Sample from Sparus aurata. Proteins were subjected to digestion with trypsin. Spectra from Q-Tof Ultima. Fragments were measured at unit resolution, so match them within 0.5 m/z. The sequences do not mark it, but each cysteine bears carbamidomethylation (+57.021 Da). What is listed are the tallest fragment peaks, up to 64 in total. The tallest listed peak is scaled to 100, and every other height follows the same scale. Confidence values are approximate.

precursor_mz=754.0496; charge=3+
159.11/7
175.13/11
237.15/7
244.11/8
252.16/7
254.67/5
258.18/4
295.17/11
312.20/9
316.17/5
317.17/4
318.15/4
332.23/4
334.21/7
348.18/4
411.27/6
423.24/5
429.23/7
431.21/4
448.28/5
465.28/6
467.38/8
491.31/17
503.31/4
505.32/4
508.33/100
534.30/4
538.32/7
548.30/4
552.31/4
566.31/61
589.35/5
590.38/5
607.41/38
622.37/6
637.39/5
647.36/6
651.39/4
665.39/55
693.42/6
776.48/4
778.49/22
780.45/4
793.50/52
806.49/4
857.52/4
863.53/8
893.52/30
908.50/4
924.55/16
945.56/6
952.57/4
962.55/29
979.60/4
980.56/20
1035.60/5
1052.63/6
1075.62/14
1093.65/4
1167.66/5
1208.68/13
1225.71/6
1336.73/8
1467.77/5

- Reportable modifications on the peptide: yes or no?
  Yes, the peptide carries dimethylation on the N-terminus.

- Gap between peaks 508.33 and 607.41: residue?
  The step is 99.08; valine (V) has residue mass 99.07 and matches it.

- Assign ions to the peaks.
  159.11 is immonium W, 175.13 is y1, 254.67 is y4 2+, 295.17 is y2-NH3, 312.20 is y2, 429.23 is b3, 508.33 is y4, 548.30 is b4-H2O, 566.31 is b4, 589.35 is y5-H2O, 590.38 is y5-NH3, 607.41 is y5, 637.39 is a5, 647.36 is b5-H2O, 665.39 is b5, 776.48 is y6-NH3, 778.49 is b6, 793.50 is y6, 893.52 is b7, 924.55 is y7, 952.57 is a8, 962.55 is b8-H2O, 980.56 is b8, 1035.60 is y8-NH3, 1052.63 is y8, 1075.62 is b9-H2O, 1093.65 is b9, 1167.66 is y9, 1208.68 is b10, 1336.73 is b11, 1467.77 is b12

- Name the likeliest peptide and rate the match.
  1. [Dimethyl]-TLWHVLDSIDQMWVPVHR (90%)

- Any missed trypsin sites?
  Missed cleavages: none.